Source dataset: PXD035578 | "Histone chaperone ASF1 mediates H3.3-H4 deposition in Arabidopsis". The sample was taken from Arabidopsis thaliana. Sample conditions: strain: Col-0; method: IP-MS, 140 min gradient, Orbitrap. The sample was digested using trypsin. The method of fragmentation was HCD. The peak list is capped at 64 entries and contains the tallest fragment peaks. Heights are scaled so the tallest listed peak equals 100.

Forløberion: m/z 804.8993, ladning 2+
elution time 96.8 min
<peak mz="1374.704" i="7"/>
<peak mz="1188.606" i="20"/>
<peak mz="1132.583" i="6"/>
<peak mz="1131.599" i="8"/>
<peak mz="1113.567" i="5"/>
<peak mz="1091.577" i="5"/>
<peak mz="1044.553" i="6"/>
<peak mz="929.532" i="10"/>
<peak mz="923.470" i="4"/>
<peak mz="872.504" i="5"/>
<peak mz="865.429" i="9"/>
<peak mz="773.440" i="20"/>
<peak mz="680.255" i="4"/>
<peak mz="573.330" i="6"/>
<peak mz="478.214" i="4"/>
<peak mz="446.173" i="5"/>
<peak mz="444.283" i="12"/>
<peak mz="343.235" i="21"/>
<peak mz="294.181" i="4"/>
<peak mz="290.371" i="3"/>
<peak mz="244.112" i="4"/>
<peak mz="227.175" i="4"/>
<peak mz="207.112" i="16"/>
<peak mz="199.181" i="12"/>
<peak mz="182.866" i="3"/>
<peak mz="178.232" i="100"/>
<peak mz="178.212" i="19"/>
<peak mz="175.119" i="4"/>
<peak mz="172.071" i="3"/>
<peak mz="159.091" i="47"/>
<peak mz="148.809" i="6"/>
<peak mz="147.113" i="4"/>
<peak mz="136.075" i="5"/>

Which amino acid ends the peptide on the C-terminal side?
It is lysine (K).

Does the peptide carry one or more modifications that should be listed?
No modification to report.

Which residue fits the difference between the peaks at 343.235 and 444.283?
Delta = 101.048; match: threonine (T) (residue mass 101.048).

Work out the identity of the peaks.
imm W (159.091) | y3 (343.235) | y7 (773.440) | y12 (1188.606) | a2 (207.112) | y4 (444.283) | y9 (929.532) | y11 (1131.599) | y13 (1374.704) | y5 (573.330) | y10 (1044.553) | y11-H2O (1113.567) | y8 (872.504) | b4 (478.214) | y1 (147.113) | b6 (680.255)

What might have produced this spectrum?
SFWGSDGVSLETPVK
Estimated confidence: 0.99
Other candidates: none found

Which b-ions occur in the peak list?
b4 and b6.

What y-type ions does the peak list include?
y1, y3, y4, y5, y7, y8, y9, y10, y11, y12 and y13.

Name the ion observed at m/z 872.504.
m/z 872.504 is y8: the last 8 residues (VSLETPVK), charge 1+.

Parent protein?
Transcription factor STKL1 (STKL1, Q8LG05), residues 225 to 239 (shared; other genes: 2).